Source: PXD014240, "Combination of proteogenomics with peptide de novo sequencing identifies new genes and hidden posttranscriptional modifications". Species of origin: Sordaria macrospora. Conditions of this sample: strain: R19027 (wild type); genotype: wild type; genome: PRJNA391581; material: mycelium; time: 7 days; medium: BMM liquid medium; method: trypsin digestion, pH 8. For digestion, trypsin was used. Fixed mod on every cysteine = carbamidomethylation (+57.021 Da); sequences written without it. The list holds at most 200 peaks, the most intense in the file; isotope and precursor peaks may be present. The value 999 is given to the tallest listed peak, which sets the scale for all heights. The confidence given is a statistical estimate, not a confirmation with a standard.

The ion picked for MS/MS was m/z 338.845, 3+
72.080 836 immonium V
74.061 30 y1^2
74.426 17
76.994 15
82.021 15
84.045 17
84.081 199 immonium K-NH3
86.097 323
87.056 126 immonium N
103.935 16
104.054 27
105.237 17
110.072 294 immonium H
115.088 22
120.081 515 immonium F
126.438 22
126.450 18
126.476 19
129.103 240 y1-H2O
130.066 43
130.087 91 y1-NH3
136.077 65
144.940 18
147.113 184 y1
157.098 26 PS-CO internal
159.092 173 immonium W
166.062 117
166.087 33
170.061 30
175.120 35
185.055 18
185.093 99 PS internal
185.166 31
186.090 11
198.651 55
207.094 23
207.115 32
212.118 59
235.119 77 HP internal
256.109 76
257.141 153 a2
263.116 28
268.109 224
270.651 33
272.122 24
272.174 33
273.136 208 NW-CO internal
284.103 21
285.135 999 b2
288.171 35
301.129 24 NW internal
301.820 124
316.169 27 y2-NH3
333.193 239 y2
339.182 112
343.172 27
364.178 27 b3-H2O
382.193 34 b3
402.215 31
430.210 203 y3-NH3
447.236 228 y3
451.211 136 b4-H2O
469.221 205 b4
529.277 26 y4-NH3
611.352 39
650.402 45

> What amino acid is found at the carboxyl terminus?
Lysine, written K.

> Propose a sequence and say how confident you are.
FHPSVNWK (very strong, 98%)

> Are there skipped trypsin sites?
Count: 0.

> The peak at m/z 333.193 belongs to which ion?
Peak at m/z 333.193, assigned y2: the last 2 residues (WK), charge 1+.

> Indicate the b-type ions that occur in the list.
b2, b3 and b4.

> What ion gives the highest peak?
m/z 285.135 is b2: the first 2 residues (FH), charge 1+.